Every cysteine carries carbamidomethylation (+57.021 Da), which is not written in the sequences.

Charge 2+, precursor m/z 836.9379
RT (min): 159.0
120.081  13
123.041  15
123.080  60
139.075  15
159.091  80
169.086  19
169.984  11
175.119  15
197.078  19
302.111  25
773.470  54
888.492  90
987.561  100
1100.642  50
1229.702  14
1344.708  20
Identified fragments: 175.119 -> y1; 773.470 -> y6; 888.492 -> y7; 987.561 -> y8; 1100.642 -> y9; 1229.702 -> y10; 1344.708 -> y11; 302.111 -> WD internal; 159.091 -> Imm-W
Leading candidate: AAWDELVDSWLVIR (0.99)
Modified residues: none
Calculated mass: 1671.8621 Da
Matched intensity: 75%
Bonds covered: 7 of 13
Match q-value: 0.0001
From protein: Uncharacterized protein (CHLRE_12g542300v5, A0A2K3D6U6)
Residues: 334-347
Protein's organism: Chlamydomonas reinhardtii
Observed mass: 1671.861 Da
Order not shown by the fragments: A1-W3, S9-I13

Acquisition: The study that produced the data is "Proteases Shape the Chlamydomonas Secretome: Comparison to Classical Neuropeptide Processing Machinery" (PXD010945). Species sampled: Chlamydomonas reinhardtii. Soluble secretome of mating Chlamydomonas reinhardtii gametes (plus and minus mixed) was analysed to find proteases and cleaved extracellular matrix proteins such as pherophorins. Proteins were fractionated by SDS-PAGE gel slices and identified by LC-MS/MS. Runs are replicate secretome preparations without a comparison between conditions. Sample details: material: soluble secretome of mating gametes; extract: SDS-PAGE gel slice, tryptic digest. Digestion enzyme: trypsin. The measurements were made on Orbitrap Fusion.